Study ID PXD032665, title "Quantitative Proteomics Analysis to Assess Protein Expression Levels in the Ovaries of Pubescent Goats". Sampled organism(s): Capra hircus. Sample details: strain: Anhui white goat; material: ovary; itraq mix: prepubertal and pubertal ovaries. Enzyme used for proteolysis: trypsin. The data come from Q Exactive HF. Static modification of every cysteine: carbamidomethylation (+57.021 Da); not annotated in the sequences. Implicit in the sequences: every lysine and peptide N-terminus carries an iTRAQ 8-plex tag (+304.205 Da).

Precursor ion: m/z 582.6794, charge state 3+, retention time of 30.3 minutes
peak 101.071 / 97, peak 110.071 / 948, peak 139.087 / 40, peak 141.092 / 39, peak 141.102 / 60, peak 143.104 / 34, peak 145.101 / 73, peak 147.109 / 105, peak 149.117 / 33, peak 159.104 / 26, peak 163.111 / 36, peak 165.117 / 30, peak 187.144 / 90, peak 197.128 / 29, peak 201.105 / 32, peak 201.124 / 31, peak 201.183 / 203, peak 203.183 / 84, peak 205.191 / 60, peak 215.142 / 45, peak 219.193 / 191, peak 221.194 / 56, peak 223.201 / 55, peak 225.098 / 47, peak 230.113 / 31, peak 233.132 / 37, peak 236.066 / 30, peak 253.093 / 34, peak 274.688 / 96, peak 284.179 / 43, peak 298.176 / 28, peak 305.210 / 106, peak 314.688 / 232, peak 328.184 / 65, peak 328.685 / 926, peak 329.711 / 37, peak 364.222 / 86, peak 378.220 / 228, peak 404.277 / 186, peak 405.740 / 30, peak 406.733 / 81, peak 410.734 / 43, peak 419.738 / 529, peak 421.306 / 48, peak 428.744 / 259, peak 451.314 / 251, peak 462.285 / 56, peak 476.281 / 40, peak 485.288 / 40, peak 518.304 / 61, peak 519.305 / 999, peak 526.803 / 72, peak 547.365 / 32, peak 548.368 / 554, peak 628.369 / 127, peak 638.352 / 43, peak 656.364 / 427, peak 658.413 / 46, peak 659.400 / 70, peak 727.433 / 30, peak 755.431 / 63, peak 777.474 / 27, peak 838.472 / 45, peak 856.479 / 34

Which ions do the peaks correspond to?
- imm(Q), 101.07
- imm(H), 110.07
- internal VT, 201.12
- internal N[+0.9840]H-CO, 225.10
- internal TQ, 230.11
- internal N[+0.9840]H, 253.09
- y2²⁺, 274.69
- intact tag, 305.21
- b3²⁺, 328.69
- b4²⁺, 378.22
- b1, 404.28
- b5-H2O²⁺, 419.74
- b5²⁺, 428.74
- y1, 451.31
- b6-H2O²⁺, 476.28
- b6²⁺, 485.29
- b2, 519.31
- b7-H2O²⁺, 526.80
- y2, 548.37
- a3, 628.37
- b3-H2O, 638.35
- b3, 656.36
- y3-H2O, 658.41
- y3-NH3, 659.40
- a4, 727.43
- b4, 755.43
- y4, 777.47
- b5-H2O, 838.47
- b5, 856.48

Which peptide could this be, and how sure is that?
* VN[+0.9840]HVTLTQPK, very high

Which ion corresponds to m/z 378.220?
The identity of the m/z 378.220 peak is b4²⁺: the first 4 residues (VNHV), charge 2+.

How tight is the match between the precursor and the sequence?
Against the calculated m/z of 582.6838, the error is -7.6 ppm.

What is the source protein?
Immunoglobulin C1-set domain-containing protein (A0A8C2NNF7), residues 141 to 150; the same sequence is also encoded elsewhere (other genes: 3).

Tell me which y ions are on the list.
y1, y2 and y4.